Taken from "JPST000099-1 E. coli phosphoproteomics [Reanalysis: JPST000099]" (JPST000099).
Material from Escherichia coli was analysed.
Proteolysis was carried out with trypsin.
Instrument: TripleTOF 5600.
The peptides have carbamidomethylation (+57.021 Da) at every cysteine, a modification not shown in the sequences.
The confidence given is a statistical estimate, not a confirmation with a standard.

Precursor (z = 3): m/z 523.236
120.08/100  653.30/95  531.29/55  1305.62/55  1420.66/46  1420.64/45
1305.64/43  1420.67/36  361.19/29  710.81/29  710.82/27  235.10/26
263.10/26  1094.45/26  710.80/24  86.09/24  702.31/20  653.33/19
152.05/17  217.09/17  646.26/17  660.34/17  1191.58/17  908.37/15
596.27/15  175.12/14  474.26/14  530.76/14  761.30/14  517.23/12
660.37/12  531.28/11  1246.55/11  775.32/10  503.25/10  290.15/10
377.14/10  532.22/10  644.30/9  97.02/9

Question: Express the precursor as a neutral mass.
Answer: Applying (m/z − 1.00728) × 3 yields 1566.686 Da.

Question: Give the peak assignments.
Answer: 653.30: y11²⁺, 531.29: y5, 361.19: y3, 710.81: y12²⁺, 235.10: a2, 263.10: b2, 702.31: y12-NH3²⁺, 660.34: y6, 908.37: b7, 596.27: y10²⁺, 175.12: y1, 474.26: y4, 530.76: y9²⁺, 517.23: precursor-H2O³⁺, 775.32: b6-H2O, 290.15: y2, 377.14: b3, 532.22: internal MRED, 644.30: y11-H2O²⁺

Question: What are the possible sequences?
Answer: FDNMREDEGLADR
Match confidence: very high, 99%
Could also be: none

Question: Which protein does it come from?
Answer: Alkyl hydroperoxide reductase C (ahpC, P0AE10), residues 108 to 120.